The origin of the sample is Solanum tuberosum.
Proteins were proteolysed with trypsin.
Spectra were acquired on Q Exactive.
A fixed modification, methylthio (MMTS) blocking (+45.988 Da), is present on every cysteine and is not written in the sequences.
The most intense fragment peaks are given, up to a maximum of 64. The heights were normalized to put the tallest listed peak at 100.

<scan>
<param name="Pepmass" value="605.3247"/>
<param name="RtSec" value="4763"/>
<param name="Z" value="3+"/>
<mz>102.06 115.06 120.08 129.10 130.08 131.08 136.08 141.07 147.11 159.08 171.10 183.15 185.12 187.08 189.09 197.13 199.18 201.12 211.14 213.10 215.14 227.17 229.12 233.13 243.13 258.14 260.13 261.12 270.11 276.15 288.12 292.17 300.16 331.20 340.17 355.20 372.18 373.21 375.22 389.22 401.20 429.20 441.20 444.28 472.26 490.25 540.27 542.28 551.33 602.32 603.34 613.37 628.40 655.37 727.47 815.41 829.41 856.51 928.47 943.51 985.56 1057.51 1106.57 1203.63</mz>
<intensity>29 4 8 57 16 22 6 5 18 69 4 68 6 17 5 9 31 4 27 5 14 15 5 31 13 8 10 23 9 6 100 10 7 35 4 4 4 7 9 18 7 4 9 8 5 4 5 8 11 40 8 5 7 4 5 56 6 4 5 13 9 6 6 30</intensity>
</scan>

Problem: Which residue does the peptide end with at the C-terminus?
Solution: Lysine (K).

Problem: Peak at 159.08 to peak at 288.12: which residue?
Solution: The residue matching the gap of 129.04 is glutamate (E), residue mass 129.04.

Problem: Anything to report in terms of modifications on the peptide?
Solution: No reportable modification.

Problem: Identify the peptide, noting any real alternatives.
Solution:
  TGEIPIPYKPDIDVEK (99%)

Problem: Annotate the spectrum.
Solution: 288.12: b3, 159.08: b2, 183.15: int(IP-CO), 129.10: y1-H2O, 815.41: y7, 602.32: y10 2+, 233.13: int(PY-CO), 1203.63: y10, 102.06: immonium E, 211.14: int(IP), 261.12: int(PY), 131.08: a2, 147.11: y1, 389.22: int(PYK), 943.51: y8, 292.17: int(YK), 375.22: y3, 270.11: b3-H2O, 441.20: int(PDID), 258.14: y2-H2O, 603.34: y5, 373.21: a4, 401.20: b4, 300.16: int(GEI), 136.08: immonium Y, 276.15: y2, 1106.57: y9, 540.27: int(PDIDV), 472.26: y8 2+, 490.25: y4

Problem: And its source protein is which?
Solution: Potassium transporter (KY290_035187, A0ABQ7U7C1), residues 174 to 189; the same sequence is also encoded elsewhere (other genes: 1).

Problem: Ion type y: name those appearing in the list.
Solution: y1, y2, y3, y4, y5, y7, y8, y9 and y10.